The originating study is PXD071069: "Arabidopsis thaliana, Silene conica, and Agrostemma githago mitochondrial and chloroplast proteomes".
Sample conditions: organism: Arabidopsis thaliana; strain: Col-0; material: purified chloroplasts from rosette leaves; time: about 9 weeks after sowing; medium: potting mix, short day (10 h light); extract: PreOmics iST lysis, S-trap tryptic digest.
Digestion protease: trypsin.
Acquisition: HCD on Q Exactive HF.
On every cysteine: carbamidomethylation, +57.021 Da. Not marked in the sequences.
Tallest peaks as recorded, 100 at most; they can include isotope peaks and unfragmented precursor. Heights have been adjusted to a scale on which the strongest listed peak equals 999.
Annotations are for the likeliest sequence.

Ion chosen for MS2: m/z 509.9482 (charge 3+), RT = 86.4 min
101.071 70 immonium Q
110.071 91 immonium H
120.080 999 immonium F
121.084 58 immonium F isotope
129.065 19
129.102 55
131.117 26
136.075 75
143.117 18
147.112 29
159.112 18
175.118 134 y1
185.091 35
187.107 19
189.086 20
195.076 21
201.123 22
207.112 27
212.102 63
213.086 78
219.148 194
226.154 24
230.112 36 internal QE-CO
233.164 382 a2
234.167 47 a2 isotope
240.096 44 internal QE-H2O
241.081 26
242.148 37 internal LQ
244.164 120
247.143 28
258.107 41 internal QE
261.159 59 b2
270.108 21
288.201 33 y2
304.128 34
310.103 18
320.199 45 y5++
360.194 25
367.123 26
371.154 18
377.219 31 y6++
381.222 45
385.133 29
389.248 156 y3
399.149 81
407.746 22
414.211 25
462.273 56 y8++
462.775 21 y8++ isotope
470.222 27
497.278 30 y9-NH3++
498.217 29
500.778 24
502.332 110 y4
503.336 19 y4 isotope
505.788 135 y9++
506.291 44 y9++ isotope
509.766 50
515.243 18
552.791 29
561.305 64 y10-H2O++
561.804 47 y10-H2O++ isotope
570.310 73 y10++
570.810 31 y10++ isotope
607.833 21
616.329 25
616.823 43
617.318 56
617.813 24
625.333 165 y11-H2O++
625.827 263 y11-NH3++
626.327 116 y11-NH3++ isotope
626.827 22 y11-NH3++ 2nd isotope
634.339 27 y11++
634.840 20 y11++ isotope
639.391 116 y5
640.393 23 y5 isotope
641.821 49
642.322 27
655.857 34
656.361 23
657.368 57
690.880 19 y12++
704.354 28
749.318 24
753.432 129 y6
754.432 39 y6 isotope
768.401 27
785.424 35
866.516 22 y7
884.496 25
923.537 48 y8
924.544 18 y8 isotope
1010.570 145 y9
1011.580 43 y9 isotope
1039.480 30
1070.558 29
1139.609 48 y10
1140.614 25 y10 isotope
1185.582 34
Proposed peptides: {"FLQESGLNHITIR": 0.99}
Elemental formula: C68H110N20O20
Calculated monoisotopic mass: 1526.8205 Da
Precursor error: +1.5 ppm
Bond coverage: 12 of 12
Observed mass: 1526.823 Da